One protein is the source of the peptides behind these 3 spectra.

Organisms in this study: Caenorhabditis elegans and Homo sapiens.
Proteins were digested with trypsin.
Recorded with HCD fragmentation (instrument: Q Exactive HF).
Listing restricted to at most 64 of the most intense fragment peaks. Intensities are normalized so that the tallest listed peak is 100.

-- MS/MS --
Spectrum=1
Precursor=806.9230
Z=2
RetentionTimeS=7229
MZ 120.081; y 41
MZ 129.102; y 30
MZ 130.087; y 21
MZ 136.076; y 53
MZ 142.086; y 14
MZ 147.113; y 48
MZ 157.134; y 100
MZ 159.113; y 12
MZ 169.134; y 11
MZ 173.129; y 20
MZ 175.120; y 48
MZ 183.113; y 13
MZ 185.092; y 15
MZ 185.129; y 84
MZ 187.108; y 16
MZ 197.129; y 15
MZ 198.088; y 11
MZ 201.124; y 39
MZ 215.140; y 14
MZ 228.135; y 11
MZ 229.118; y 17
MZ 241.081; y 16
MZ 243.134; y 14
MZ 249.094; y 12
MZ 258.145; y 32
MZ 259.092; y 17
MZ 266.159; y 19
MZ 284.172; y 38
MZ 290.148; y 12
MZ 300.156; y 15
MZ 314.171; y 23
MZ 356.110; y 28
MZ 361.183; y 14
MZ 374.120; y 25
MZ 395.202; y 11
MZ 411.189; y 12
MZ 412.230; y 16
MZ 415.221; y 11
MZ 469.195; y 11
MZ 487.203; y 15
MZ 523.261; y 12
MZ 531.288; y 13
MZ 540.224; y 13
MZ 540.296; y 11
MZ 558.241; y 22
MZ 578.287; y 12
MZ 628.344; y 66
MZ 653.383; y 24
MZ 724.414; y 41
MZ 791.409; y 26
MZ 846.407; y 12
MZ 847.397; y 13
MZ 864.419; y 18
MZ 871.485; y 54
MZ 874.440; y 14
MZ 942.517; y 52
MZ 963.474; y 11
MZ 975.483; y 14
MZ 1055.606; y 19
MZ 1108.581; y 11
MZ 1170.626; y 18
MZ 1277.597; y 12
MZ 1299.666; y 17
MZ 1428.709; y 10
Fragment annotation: F immonium (120.08), y(1)-18 (129.10), y(1)-17 (130.09), y(1) (147.11), a(2) (157.13), b(2) (185.13), internal DL-28 (201.12), internal LE-28 (215.14), internal DL (229.12), internal EE-18 (241.08), internal LE (243.13), internal EE (259.09), y(2)-18 (266.16), y(2) (284.17), internal AFA (290.15), internal DLA (300.16), b(3) (314.17), internal EED-18 (356.11), internal EED (374.12), y(3)-17 (395.20), y(3) (412.23), internal LEED (487.20), y(4)-17 (523.26), b(5)-18 (540.22), y(4) (540.30), b(5) (558.24), y(5) (653.38), y(6) (724.41), y(7) (871.49), y(8) (942.52), y(9) (1055.61), y(10) (1170.63), y(11) (1299.67), y(12) (1428.71)
Candidate peptides:
* ALEEDLAFALQQHK	very high

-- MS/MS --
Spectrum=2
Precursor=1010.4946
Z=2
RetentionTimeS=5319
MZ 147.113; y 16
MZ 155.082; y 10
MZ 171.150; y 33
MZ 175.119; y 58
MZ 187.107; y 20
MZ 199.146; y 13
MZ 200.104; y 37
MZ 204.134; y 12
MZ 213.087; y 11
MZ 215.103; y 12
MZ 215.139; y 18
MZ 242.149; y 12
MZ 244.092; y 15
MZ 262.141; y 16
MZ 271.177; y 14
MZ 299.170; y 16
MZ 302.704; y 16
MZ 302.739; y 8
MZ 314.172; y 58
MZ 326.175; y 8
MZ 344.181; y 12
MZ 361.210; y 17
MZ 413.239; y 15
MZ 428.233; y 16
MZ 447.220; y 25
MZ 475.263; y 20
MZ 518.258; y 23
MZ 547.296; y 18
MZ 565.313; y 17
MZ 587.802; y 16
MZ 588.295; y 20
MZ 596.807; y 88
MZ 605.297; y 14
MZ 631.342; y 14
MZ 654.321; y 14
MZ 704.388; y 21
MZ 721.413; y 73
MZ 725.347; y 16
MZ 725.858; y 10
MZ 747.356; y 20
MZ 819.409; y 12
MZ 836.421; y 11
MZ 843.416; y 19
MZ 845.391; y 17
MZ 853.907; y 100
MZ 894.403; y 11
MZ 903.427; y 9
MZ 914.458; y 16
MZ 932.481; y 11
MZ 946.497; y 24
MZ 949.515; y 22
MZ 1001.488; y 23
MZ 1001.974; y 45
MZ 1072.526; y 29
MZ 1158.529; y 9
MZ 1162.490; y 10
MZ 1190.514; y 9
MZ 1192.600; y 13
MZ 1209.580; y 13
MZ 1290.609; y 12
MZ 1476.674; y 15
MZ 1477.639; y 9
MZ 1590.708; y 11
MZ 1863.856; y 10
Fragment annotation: a(2) (171.15), y(1) (175.12), internal VD-28 (187.11), b(2) (199.15), internal VD (215.10), internal DQ (244.09), b(3) (314.17), b(4) (413.24), y(3)-17 (428.23), internal YLNR (547.30), y(9)-18^2+ (587.80), y(9)-17^2+ (588.30), y(9)^2+ (596.81), y(10)^2+ (654.32), y(5)-17 (704.39), y(5) (721.41), y(12)^2+ (747.36), y(6)-17 (819.41), y(6) (836.42), y(14)-17^2+ (845.39), y(14)^2+ (853.91), y(7)-17 (932.48), y(7) (949.52), parent-18^2+ (1001.49), parent-17^2+ (1001.97), y(9) (1192.60), y(10)-17 (1290.61), y(12)-17 (1476.67), y(13)-17 (1590.71)
Candidate peptides:
* VVDVNGEDQDIDYLNRR	very high

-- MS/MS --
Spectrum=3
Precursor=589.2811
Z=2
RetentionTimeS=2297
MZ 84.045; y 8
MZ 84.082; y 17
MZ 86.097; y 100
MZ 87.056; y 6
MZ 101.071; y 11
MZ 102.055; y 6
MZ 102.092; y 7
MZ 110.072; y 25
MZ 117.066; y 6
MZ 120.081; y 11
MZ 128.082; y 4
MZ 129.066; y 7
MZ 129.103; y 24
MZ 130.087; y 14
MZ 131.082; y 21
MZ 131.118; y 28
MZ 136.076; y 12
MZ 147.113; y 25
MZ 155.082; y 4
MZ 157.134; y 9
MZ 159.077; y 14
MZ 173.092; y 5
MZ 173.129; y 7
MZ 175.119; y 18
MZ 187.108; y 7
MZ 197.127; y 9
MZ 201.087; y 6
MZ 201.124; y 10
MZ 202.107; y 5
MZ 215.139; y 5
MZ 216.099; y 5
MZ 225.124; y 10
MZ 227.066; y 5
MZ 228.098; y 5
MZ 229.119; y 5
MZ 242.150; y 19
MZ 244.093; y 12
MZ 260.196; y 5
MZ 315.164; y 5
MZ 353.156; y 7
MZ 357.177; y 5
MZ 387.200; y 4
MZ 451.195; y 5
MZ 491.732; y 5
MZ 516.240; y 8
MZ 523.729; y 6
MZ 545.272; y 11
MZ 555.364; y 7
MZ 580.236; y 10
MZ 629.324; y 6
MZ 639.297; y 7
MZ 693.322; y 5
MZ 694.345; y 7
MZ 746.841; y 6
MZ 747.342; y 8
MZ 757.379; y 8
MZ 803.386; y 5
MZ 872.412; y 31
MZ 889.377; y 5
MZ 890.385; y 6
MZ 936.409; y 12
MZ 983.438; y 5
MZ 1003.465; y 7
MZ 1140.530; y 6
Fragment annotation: E-18 immonium (84.05), L/I immonium (86.10), Q immonium (101.07), E immonium (102.06), y(1) (175.12), b(2)-17 (225.12), b(2) (242.15), b(3) (357.18), y(3)-64 (387.20), y(3) (451.20), y(4)-64 (516.24), y(8)-18^2+ (523.73), y(4) (580.24), y(5)-64 (629.32), y(5) (693.32), y(6)-64 (757.38), y(7)-64 (872.41), y(7) (936.41)
Candidate peptides:
* LQDQIEEM[+15.9949]R	very high

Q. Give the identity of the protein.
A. Lamin-1 (lmn-1, Q21443, Caenorhabditis elegans).

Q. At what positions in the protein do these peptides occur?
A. ALEEDLAFALQQHK (213-226), LQDQIEEMR (255-263), VVDVNGEDQDIDYLNRR (420-436).

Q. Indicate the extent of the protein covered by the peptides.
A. covered=40; length=566 residues; coverage=7%